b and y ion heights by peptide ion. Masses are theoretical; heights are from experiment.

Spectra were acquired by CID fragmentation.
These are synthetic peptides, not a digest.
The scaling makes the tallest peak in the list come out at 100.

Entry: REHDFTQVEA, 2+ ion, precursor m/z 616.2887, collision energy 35
219.0975 1 y2
286.1510 2 b2
318.1660 4 y3
423.2099 3 b3
446.2245 3 y4
457.7094 28 b7++
507.2436 55 b8++
538.2368 9 b4
547.2722 3 y5
571.7649 100 b9++
685.3052 7 b5
694.3406 2 y6
786.3529 8 b6
914.4115 12 b7
946.4265 2 y8
1013.4799 17 b8

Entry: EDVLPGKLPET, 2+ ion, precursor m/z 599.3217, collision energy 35
245.0768 4 b2
344.1452 32 b3
346.1609 9 y3
371.2107 4 y7++
427.7527 2 y8++
457.2293 32 b4
459.2449 2 y4
475.2713 2 b9++
534.8004 4 y10++
539.7926 8 b10++
554.2820 4 b5
644.3614 3 y6
739.3985 3 b7
741.4141 100 y7
852.4825 12 b8
854.4982 8 y8
953.5666 1 y9

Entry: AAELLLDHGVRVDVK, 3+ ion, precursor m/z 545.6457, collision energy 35
246.1812 26 y2
272.1241 2 b3
385.2082 1 b4
386.7374 1 y7++
455.2669 3 y8++
498.2922 5 b5
512.7803 2 y9++
569.3224 10 y10++
625.8644 11 y11++
682.4064 5 y12++
695.3779 100 b13++
744.9121 3 b14++
746.9277 11 y13++
782.4463 2 y14++

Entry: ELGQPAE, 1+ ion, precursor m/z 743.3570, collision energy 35
219.0975 2 y2
243.1339 2 b2
316.1503 100 y3
428.2140 40 b4
444.2089 1 y4
501.2303 7 y5
525.2667 3 b5
596.3038 26 b6

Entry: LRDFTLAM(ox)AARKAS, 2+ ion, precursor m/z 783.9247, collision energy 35
270.1924 14 b2
305.1819 5 y3
385.2194 60 b3
409.2320 5 b7++
411.2185 4 y8++
461.2831 7 y4
467.7606 4 y9++
532.3202 9 y5
591.8186 5 y11++
603.3573 14 y6
631.8373 47 b11++
633.3355 14 b5
649.3321 9 y12++
695.8848 47 b12++
727.3826 26 y13++
731.4034 100 b13++
746.4196 16 b6
750.3927 9 y7
817.4567 9 b7
821.4298 9 y8
934.5139 5 y9
964.4921 5 b8
1035.5615 9 y10
1106.5663 7 b10
1182.6300 54 y11
1262.6674 5 b11
1297.6569 28 y12
1390.7623 2 b12

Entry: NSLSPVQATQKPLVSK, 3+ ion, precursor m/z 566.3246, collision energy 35
202.0822 7 b2
315.1663 14 b3
402.1983 8 b4
499.2511 1 b5
543.3501 3 y5
550.3271 1 y10++
648.3877 46 y12++
682.8802 2 b13++
691.9037 80 y13++
748.4457 100 y14++
791.9618 6 y15++
797.4152 18 b8

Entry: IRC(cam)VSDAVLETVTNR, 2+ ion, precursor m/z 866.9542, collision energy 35
270.1924 1 b2
390.2096 2 y3
401.6974 1 b7++
430.2231 3 b3
466.2640 2 y8++
489.2780 3 y4
529.2915 2 b4
572.2950 2 b10++
590.3256 26 y5
602.8120 2 y11++
616.3235 3 b5
622.8188 4 b11++
652.3463 3 y12++
672.3530 1 b12++
719.3682 10 y6
722.8768 3 b13++
731.3505 97 b6
732.3616 40 y13++
779.8983 10 b14++
802.3876 7 b7
810.4121 4 y14++
832.4523 11 y7
901.4560 8 b8
931.5208 6 y8
1002.5579 100 y9
1014.5401 5 b9
1117.5848 5 y10
1143.5826 19 b10
1204.6168 9 y11
1244.6304 3 b11
1303.6852 4 y12
1343.6987 3 b12
1444.7465 1 b13
1463.7158 9 y13
1558.7894 6 b14

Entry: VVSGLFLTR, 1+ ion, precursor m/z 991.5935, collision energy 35
276.1666 1 y2
286.1761 2 b3
343.1976 13 b4
389.2507 33 y3
456.2816 42 b5
536.3191 40 y4
603.3501 100 b6
649.4032 27 y5
706.4246 74 y6
716.4341 63 b7
793.4567 55 y7
817.4818 32 b8
892.5251 14 y8

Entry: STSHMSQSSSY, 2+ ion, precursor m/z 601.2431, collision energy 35
182.0812 28 y1
189.0870 3 b2
269.1132 76 y2
356.1452 20 y3
413.1779 10 b4
423.6742 4 b8++
443.1772 36 y4
463.6873 2 y8++
467.1902 9 b9++
507.2033 7 y9++
510.7062 51 b10++
544.2184 21 b5
557.7271 7 y10++
571.2358 18 y5
631.2504 17 b6
658.2679 16 y6
759.3090 100 b7
789.3083 11 y7
846.3411 60 b8
926.3672 6 y8
933.3730 85 b9
1013.3993 19 y9
1020.4051 60 b10

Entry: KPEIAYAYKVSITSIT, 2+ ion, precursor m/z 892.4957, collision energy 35
320.1816 2 y3
355.1976 2 b3
421.2293 3 y4
424.7580 1 y8++
468.2816 6 b4
468.7449 2 b8++
506.2897 2 y9++
532.7924 3 b9++
539.3188 7 b5
541.8082 2 y10++
582.3266 6 b10++
621.3454 2 y6
658.8585 3 y12++
682.3846 6 b12++
702.3821 18 b6
715.4005 8 y13++
720.4138 6 y7
732.9085 20 b13++
773.4192 37 b7
776.4245 18 b14++
828.4482 13 y15++
832.9666 100 b15++
848.5088 20 y8
936.4825 22 b8
1011.5721 12 y9
1064.5775 8 b9
1082.6093 6 y10
1163.6459 13 b10
1245.6725 7 y11
1250.6780 6 b11
1316.7096 4 y12
1363.7620 8 b12
1429.7937 5 y13
1464.8097 3 b13
1551.8417 1 b14
1558.8363 3 y14